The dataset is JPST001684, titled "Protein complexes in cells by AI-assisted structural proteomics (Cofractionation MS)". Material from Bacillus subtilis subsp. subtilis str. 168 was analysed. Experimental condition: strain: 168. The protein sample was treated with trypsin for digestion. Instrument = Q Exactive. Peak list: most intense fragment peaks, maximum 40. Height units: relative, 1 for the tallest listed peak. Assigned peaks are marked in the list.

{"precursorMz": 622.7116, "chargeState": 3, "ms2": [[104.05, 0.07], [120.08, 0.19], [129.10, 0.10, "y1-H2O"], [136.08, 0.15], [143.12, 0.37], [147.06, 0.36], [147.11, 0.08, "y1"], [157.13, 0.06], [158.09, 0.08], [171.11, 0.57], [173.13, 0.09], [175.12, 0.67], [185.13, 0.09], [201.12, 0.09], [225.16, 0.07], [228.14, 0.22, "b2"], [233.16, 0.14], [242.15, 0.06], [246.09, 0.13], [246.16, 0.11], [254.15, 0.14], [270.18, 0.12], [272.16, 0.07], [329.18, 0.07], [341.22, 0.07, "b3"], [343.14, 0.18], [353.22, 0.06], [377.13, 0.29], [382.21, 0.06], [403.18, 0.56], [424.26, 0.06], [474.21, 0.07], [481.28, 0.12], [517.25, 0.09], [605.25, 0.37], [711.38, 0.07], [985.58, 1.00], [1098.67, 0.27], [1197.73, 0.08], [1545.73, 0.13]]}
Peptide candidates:
* NILDAVKKINQLIQQK: 60%